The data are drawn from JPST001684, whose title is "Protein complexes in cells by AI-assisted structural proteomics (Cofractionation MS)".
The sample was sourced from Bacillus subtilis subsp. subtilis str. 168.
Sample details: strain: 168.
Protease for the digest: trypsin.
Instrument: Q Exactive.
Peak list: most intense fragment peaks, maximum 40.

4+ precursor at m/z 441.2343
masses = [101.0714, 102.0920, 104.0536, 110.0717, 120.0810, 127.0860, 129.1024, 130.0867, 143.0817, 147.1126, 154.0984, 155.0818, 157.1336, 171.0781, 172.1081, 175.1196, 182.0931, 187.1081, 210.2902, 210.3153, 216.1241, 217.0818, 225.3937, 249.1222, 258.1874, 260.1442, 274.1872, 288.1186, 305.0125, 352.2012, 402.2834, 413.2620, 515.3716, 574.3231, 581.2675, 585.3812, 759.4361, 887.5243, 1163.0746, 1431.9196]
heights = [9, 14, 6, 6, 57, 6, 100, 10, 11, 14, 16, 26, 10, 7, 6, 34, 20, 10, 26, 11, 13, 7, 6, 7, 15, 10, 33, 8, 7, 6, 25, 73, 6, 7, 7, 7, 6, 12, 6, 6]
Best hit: QAIGSTDAMKEDLKVR
Estimated probability: 90%
Not ruled out: none found
Modifications: none
Calculated mass: 1760.9091 Da
Share of listed intensity explained: 28%
Cleavages seen: 6 of 15
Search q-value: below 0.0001
From protein: Trigger factor (tig, P80698)
Observed mass: 1760.908 Da
Ion assignments:
| m/z | ion |
|---|---|
| 175.12 | y_1 |
| 274.19 | y_2 |
| 402.28 | y_3 |
| 182.09 | b_2-H2O |
| 258.19 | y_4 2+ |
| 887.52 | y_7 |
| 101.07 | a_1 |
| 288.12 | internal-TDA |
| 515.37 | y_4 |
| 172.11 | a_2 |
| 104.05 | immonium M |
| 352.20 | b_4-H2O |
| 759.44 | y_6 |